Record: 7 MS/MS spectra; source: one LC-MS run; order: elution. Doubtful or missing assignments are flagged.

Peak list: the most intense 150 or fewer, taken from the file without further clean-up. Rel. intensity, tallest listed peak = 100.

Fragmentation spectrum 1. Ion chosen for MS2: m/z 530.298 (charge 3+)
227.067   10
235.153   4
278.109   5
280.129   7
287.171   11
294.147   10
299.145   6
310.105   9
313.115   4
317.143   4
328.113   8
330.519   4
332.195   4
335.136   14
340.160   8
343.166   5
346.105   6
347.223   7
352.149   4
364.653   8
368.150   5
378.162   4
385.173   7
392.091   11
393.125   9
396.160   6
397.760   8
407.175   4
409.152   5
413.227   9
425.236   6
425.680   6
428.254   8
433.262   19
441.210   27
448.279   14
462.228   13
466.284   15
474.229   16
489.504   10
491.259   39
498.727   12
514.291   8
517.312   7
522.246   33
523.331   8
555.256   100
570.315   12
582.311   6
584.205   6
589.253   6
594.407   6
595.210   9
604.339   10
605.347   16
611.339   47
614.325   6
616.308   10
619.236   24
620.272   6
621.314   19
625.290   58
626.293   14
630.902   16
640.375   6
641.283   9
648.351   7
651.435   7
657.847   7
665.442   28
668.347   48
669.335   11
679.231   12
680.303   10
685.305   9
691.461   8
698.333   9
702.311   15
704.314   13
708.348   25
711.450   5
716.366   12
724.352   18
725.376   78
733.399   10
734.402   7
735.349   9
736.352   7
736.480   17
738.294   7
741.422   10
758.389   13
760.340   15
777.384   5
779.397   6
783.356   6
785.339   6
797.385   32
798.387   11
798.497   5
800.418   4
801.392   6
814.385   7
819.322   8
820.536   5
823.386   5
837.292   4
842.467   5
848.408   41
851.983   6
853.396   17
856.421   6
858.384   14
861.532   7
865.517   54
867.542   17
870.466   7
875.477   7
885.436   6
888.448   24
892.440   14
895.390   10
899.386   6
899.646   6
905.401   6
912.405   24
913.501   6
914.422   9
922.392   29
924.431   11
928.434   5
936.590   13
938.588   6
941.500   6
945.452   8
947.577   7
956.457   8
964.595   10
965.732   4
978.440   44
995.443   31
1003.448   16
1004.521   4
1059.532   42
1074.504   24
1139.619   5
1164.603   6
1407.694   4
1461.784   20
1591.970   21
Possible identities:
- KLRPVAAEVYGTER - 75%
Observed mass: 1587.872 Da
Fragment ions: 433.262 = b8++, 462.228 = y4+, 594.407 = b5+, 625.290 = y5+, 626.293 = y5+ isotope, 665.442 = b6+, 724.352 = y6+, 736.480 = b7+, 853.396 = y7+, 865.517 = b8+, 924.431 = y8+, 936.590 = a9+, 964.595 = b9+, 978.440 = y9-NH3+

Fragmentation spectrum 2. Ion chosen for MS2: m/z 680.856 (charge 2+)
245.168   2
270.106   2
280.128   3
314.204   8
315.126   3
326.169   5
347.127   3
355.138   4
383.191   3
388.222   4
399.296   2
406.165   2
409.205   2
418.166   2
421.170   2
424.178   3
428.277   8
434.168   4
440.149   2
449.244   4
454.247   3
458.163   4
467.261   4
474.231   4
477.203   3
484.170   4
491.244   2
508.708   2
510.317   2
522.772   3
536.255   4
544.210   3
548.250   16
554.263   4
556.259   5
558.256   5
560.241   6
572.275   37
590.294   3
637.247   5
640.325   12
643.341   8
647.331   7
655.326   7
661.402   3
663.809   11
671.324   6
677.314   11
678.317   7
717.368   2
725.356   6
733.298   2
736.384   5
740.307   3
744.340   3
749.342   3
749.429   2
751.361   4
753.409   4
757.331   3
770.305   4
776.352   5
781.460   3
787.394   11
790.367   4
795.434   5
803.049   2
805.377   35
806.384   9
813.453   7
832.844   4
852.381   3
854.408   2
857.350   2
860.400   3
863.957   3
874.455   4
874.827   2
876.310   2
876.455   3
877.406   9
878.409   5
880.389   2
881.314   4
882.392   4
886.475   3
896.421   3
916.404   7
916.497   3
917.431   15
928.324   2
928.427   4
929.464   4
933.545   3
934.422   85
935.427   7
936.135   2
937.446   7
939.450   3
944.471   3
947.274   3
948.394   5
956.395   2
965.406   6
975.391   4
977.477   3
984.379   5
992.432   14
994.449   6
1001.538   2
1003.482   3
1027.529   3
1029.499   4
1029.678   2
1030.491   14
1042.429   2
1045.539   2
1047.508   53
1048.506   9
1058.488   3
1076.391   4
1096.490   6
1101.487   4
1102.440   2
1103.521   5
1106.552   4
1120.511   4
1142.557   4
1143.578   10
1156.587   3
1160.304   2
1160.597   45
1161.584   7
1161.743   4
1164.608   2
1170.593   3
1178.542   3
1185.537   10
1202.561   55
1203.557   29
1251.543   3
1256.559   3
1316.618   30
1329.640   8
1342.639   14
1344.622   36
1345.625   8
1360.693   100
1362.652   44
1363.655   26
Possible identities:
- TVIIEQSW[+15.9949]GSPK - 70%
- TVIIEQSWGSP[+15.9949]K - 5%
Observed mass: 1359.697 Da
Fragment ions (top candidate): 314.204 = b3+, 388.222 = y4+, 434.168 = int(SW[+15.9949]GS), 572.275 = y5-H2O+, 590.294 = y5+, 677.314 = y6+, 678.317 = y6+ isotope, 753.409 = b7-H2O+, 805.377 = y7+, 806.384 = y7+ isotope, 916.404 = y8-H2O+, 934.422 = y8+, 935.427 = y8+ isotope, 1029.499 = y9-H2O+, 1030.491 = y9-NH3+, 1047.508 = y9+, 1048.506 = y9+ isotope, 1143.578 = y10-NH3+, 1160.597 = y10+

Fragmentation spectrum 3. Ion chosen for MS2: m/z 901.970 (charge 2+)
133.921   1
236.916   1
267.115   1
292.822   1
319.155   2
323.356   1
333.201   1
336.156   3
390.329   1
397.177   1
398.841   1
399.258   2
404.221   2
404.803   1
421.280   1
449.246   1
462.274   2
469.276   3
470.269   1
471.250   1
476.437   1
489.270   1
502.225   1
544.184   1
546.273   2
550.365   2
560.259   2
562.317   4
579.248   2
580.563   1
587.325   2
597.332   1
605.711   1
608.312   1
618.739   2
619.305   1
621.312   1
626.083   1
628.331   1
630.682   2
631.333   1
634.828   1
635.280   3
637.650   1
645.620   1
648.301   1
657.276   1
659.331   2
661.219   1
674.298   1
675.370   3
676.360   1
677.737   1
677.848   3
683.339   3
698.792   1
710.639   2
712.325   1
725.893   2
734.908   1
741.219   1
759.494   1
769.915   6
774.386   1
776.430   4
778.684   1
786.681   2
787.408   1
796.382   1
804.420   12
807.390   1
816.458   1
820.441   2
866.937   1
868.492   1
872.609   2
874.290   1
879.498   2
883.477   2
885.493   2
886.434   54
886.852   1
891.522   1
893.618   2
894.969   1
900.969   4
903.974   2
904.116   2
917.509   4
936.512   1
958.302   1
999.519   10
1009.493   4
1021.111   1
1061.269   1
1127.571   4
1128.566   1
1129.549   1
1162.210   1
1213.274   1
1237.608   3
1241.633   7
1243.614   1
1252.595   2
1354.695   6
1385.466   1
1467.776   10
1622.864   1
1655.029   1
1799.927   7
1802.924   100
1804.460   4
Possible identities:
- YTAILNQIP[+15.9949]SHSSSIR - 60%
- YTAILNQIPSH[+15.9949]SSSIR - 10%
Observed mass: 1801.925 Da
Fragment ions (top candidate): 336.156 = b3+, 399.258 = int(TAIL), 449.246 = b4+, 462.274 = y4+, 469.276 = int(ILNQ), 562.317 = b5+, 619.305 = b11-NH3++, 621.312 = y11++, 659.331 = b6-NH3+, 676.360 = b6+, 677.848 = y12++, 725.893 = y13-NH3++, 769.915 = y14++, 776.430 = a7+, 787.408 = b7-NH3+, 804.420 = b7+, 820.441 = y15++, 886.434 = y8+, 917.509 = b8+, 999.519 = y9+, 1127.571 = y10+, 1128.566 = y10+ isotope, 1237.608 = b11-NH3+, 1241.633 = y11+, 1354.695 = y12+, 1467.776 = y13+, 1622.864 = y15-NH3+, 1802.924 = precursor+

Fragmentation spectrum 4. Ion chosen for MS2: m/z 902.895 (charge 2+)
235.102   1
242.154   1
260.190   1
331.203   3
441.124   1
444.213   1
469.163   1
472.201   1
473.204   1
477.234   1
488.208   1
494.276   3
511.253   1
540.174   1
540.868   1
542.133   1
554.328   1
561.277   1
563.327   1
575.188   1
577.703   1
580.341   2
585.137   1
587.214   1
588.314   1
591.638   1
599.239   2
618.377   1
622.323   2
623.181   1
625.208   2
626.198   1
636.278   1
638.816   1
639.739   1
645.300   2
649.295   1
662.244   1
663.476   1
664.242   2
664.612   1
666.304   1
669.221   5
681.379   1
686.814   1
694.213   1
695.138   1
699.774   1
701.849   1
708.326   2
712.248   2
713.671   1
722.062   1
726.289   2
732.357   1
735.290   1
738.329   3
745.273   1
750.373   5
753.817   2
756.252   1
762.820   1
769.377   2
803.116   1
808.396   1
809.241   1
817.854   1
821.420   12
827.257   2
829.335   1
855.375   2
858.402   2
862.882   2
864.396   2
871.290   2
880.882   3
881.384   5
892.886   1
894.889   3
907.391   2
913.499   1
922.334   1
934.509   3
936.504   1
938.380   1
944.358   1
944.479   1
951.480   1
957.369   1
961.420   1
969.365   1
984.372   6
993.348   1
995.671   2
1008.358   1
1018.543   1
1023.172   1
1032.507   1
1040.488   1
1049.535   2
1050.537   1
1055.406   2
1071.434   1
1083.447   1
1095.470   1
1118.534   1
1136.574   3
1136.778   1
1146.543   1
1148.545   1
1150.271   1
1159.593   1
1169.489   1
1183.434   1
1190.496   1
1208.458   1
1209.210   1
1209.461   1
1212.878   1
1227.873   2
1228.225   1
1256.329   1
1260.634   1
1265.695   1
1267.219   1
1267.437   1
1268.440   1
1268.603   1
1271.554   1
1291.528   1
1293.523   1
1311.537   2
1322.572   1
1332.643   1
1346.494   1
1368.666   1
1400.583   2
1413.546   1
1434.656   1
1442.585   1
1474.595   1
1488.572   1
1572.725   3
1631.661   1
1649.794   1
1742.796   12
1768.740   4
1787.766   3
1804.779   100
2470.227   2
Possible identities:
- VDATEESDLAQQYGVR and an aluminium ion in place of three protons (+23.958 Da), position not fixed by the fragments - 90%
Source protein: Protein disulfide-isomerase (P4HB, P07237); Observed mass: 1803.775 Da
Fragment ions: 331.203 = y3+, 494.276 = y4+, 622.323 = y5+, 669.221 = b6+, 750.373 = y6+, 756.252 = b7+, 821.420 = y7+, 871.290 = b8+, 934.509 = y8+, 984.372 = b9+, 1032.507 = y9-NH3+, 1049.535 = y9+, 1050.537 = y9+ isotope, 1055.406 = b10+, 1118.534 = y10-H2O+, 1136.574 = y10+, 1293.523 = b12-H2O+, 1311.537 = b12+, 1474.595 = b13+, 1804.779 = precursor+

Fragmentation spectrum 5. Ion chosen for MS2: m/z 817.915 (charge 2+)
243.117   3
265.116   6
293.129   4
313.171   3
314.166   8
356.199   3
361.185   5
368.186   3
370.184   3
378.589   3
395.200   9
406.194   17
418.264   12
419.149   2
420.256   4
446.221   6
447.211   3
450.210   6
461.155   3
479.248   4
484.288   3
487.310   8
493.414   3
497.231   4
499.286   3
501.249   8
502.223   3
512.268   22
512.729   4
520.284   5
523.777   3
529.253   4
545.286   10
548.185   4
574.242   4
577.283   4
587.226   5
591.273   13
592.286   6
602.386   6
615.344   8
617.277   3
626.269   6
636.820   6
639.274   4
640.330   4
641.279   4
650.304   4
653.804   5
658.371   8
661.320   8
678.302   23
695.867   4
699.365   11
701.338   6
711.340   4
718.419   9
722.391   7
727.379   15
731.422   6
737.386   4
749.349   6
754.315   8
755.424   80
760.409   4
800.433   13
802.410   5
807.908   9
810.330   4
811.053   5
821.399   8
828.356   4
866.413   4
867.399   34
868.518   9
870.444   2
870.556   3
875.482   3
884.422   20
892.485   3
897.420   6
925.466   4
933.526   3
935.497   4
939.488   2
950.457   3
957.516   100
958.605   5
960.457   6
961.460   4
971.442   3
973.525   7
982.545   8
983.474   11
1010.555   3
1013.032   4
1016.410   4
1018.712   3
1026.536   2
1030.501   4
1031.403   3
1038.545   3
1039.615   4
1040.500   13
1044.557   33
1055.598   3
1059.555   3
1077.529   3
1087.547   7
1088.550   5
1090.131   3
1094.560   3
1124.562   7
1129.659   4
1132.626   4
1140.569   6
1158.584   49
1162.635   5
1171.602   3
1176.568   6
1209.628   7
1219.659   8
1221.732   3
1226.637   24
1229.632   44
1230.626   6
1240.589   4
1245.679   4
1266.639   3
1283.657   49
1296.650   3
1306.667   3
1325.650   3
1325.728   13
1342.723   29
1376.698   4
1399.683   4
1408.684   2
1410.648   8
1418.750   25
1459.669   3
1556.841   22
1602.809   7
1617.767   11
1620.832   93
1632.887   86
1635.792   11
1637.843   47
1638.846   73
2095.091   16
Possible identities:
- YEIANSPEEAISLAK - 99%
Modified residues: none; Formula: C72H115N17O26; Matched intensity: 25%; Source protein: 14-3-3 protein sigma (SFN, P31947); Observed mass: 1633.815 Da
Fragment ions: 265.116 = a2+, 314.166 = int(EIA), 406.194 = b3+, 418.264 = y4+, 574.242 = b5-NH3+, 591.273 = b5+, 602.386 = y6+, 678.302 = b6+, 727.379 = y14-H2O++, 731.422 = y7+, 957.516 = y9+, 1016.410 = b9-NH3+, 1026.536 = y10-H2O+, 1044.557 = y10+, 1140.569 = y11-H2O+, 1158.584 = y11+, 1229.632 = y12+, 1230.626 = y12+ isotope, 1342.723 = y13+, 1399.683 = b13-H2O+

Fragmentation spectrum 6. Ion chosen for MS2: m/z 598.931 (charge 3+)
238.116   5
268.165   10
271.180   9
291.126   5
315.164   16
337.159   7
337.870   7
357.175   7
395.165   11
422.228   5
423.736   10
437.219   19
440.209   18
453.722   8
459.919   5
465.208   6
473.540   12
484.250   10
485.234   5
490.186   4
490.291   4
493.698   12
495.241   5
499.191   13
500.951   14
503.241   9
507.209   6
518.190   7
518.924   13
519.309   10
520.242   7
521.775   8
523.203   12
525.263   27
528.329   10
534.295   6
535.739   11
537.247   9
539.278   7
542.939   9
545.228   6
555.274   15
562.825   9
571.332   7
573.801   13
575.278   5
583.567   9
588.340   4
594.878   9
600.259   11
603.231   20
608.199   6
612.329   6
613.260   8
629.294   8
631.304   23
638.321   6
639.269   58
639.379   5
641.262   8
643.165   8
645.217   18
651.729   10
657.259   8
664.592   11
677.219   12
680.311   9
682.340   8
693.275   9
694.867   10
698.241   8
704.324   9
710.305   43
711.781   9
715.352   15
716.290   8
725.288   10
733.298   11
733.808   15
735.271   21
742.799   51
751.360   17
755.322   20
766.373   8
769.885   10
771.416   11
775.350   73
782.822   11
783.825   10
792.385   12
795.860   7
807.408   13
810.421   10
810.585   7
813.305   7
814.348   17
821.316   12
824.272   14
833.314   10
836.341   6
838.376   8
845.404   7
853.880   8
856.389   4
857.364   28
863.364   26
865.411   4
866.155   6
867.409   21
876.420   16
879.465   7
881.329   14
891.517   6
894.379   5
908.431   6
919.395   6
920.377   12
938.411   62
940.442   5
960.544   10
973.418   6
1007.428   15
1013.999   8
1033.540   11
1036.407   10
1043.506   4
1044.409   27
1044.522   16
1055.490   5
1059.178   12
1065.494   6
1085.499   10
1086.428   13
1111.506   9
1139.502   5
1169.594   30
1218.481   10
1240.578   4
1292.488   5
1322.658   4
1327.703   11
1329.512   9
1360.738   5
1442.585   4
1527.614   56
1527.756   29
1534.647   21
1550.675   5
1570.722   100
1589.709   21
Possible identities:
- APVPTGEVYFADSFDR + an aluminium ion in place of three protons (+23.958 Da) (site open) - 40%
Observed mass: 1793.771 Da
Fragment ions: 268.165 = b3+, 437.219 = y3+, 507.209 = y4-NH3+, 639.269 = y5+, 693.275 = y6-NH3+, 710.305 = y6+, 755.322 = y13-H2O++, 775.350 = b8+, 853.880 = y15-NH3++, 857.364 = y7+, 938.411 = b9+, 1085.499 = b10+, 1329.512 = y11+, 1527.614 = y13+

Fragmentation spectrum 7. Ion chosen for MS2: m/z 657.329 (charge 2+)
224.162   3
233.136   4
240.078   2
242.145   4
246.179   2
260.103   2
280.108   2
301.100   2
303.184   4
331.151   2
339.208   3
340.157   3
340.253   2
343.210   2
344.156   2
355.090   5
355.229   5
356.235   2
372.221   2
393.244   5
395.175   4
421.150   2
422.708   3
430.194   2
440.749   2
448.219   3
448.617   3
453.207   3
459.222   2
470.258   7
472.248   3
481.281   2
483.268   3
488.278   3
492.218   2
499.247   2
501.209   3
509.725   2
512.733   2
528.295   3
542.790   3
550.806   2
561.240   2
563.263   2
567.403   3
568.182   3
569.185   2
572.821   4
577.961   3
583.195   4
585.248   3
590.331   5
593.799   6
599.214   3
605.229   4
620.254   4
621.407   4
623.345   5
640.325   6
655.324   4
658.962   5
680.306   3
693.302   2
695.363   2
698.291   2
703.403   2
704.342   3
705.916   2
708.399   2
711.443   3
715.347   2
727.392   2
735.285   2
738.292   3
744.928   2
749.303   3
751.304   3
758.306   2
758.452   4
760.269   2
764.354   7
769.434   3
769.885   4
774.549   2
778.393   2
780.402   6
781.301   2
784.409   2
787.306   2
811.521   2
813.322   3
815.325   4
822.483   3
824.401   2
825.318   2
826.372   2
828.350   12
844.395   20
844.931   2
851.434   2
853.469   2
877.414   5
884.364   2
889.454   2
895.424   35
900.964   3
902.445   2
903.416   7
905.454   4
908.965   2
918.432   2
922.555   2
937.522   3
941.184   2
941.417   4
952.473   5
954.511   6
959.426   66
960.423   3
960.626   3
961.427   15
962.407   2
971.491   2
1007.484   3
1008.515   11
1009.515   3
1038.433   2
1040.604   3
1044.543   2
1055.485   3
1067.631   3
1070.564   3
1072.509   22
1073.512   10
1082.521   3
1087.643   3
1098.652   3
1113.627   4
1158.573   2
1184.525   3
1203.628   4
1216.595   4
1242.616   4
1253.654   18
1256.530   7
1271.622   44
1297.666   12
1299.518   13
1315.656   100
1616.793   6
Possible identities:
- AGLIDW[+3.9949]NM[+15.9949]FVK - 90%
Modified residues: oxidation to kynurenine on W6 and oxidation on M8; Formula: C60H92N14O17S; Matched intensity: 27%; Source protein: Periplakin (PPL, O60437); Observed mass: 1312.643 Da
Fragment ions: 242.145 = b3+, 246.179 = y2+, 355.229 = b4+, 356.235 = b4+ isotope, 393.244 = y3+, 422.708 = y6++, 470.258 = b5+, 780.402 = y6-CH4SO+, 844.395 = y6+, 895.424 = y7-CH4SO+, 941.417 = y7-H2O+, 959.426 = y7+, 960.423 = y7+ isotope, 1008.515 = y8-CH4SO+, 1009.515 = y8-CH4SO+ isotope, 1055.485 = y8-NH3+, 1072.509 = y8+, 1073.512 = y8+ isotope, 1242.616 = y10+

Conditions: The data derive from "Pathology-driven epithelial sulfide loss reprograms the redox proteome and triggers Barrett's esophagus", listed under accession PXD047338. Organism: Homo sapiens. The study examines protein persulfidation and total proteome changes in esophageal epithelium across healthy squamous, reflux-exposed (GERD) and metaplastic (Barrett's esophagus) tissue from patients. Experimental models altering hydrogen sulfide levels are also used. Recorded for this sample: material: esophageal biopsy. Protease: trypsin. Source instrument: timsTOF Pro 2.